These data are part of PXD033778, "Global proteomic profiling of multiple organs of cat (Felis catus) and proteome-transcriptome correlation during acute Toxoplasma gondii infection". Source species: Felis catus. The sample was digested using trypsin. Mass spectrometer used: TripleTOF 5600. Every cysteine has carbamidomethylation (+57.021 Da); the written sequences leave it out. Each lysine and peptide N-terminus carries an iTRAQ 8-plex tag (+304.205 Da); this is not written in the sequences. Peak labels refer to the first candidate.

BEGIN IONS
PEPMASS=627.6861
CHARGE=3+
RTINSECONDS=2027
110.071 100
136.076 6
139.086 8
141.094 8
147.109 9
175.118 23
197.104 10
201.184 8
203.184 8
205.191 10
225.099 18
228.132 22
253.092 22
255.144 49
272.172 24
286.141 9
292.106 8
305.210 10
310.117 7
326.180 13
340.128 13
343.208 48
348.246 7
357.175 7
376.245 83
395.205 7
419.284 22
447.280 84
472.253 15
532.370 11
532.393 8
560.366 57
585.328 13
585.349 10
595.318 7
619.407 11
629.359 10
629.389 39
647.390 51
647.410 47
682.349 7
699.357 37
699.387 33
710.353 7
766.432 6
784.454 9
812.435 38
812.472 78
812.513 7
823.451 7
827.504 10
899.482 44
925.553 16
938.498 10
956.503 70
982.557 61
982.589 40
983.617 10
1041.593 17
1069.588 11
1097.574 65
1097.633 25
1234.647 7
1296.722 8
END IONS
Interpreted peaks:
mz,ion
175.118,y(1)
272.172,y(2)
343.208,y(3)
472.253,y(4)
585.328,y(5)
699.387,y(6)
812.472,y(7)
925.553,y(8)
982.557,y(9)
1097.574,y(10)
1234.647,y(11)
376.245,b(1)
447.280,b(2)
560.366,b(3)
647.410,b(4)
784.454,b(5)
899.482,b(6)
956.503,b(7)
1069.588,b(8)
1296.722,b(10)
255.144,y(2)-NH3
326.180,y(3)-NH3
682.349,y(6)-NH3
629.389,b(4)-H2O
766.432,b(5)-H2O
938.498,b(7)-H2O
419.284,a(2)
532.370,a(3)
619.407,a(4)
1041.593,a(8)
197.104,int(SH-CO)
225.099,int(SH)
228.132,int(LN)
253.092,int(HD)
357.175,int(NLE)
110.071,Imm-H
305.210,whole tag
Best candidate: AALSHDGILNLEAPR
Match confidence: secure, 99%
Other possibilities: -
PTMs: only the fixed ones
Chemical formula: C75[13C]7H137N24[15N]O25
Explained intensity: 76%
Cleavages seen: 14 of 14
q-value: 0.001
Organism: Felis catus
Neutral mass: 1880.036 Da
Order not shown by the fragments: none